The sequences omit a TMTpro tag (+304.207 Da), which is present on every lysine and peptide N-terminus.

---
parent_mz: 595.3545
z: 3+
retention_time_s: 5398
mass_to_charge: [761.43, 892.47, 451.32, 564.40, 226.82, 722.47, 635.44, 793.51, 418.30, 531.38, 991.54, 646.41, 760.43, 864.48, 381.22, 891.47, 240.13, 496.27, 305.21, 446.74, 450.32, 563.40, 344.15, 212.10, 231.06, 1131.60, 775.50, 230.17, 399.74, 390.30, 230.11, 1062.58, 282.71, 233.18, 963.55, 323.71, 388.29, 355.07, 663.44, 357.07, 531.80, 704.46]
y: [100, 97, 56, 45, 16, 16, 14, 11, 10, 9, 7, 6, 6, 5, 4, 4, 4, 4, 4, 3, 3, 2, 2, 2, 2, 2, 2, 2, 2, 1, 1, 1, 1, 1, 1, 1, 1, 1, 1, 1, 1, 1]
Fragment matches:
int. ASA-H2O 212.10
int. ASA 230.11
int. DD 231.06
y2++ 282.71
whole tag 305.21
int. IDD 344.15
a1 390.30
b1 418.30
y1 451.32
b2 531.38
y2 564.40
y3 635.44
b3 646.41
y4-H2O 704.46
y4 722.47
b4 761.43
y5-H2O 775.50
y5 793.51
a5 864.48
b5 892.47
a6 963.55
b6 991.54
b7 1062.58
b8-H2O 1131.60
Match: LIDDMVASALK (confident)
Mods: only the fixed ones | Molecular formula: C67[13C]14H140N14[15N]4O23S | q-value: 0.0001 | Source protein: Isocitrate dehydrogenase [NADP] (icdA, Q6MH39) | Neutral mass: 1783.042 Da | Stretches of unproven order: none

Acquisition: Taxon: Bdellovibrio bacteriovorus HD100. The sample: strain: HD100 and K-12 MG1655; material: cell pellet; genotype: wild type; medium: Ca/HEPES buffer. The proteins had been digested by trypsin. The mass spectrometer used for acquisition was Orbitrap Fusion Lumos.